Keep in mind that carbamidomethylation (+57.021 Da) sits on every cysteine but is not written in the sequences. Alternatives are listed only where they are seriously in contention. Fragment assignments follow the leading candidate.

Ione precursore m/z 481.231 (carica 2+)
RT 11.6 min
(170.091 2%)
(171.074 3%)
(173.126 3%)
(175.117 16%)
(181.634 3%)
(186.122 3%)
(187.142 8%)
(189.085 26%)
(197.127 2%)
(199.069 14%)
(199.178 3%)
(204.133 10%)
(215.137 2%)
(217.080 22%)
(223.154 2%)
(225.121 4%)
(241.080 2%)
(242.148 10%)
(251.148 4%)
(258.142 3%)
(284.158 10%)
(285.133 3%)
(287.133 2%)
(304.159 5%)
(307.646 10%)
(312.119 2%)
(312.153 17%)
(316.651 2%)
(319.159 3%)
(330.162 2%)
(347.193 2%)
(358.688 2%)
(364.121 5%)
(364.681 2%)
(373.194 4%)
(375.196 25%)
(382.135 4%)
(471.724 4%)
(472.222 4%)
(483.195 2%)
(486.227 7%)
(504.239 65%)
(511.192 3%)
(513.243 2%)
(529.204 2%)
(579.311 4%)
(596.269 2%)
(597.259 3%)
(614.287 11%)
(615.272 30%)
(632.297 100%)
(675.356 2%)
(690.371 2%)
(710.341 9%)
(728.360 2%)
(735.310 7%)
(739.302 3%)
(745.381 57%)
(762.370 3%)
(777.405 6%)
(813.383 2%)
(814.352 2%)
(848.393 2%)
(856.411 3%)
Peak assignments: 175.12 y1 +R, 304.16 y2 +E, 375.20 y3 +A, 504.24 y4 +E, 632.30 y5 +Q, 316.65 y5++, 745.38 y6 +L, 373.19 y6++, 217.08 b2 +DT, 330.16 b3 +L, 287.13 y2-NH3, 486.23 y4-H2O, 614.29 y5-H2O, 615.27 y5-NH3, 307.65 y5-H2O++, 728.36 y6-NH3, 364.68 y6-NH3++, 199.07 b2-H2O, 312.15 b3-H2O, 189.09 a2, 472.22 parent-H2O++, 187.14 internal TL-CO, 197.13 internal TL-H2O, 215.14 internal TL, 242.15 internal LQ
ID: DTLQEAER
Assignment confidence: firm
Close rivals: -
Modifications: none
Explained intensity: 77%
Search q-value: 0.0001
Source protein: Translocation protein SEC66 (SEC66, P33754)
Location: 147-154
Protein's organism: Saccharomyces cerevisiae
Observed mass: 960.447 Da
Residues whose order the peaks leave open: D1-T2
Probable co-eluting peptide: EDHFIDGK (2+, m/z 480.72): 204.13 y2, 319.16 y3, 382.14 b3, 529.20 b4, 579.31 y5

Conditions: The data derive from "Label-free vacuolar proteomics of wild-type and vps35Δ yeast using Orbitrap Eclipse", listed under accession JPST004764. The sample was obtained from Saccharomyces cerevisiae. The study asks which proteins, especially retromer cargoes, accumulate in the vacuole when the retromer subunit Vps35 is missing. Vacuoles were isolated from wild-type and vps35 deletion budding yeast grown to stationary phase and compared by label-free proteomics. Experimental condition: strain: BY4741; material: isolated vacuoles; genotype: vps35 deletion; time: stationary phase. The proteins had been digested by trypsin. MS instrument: Orbitrap Eclipse | fragmentation: HCD.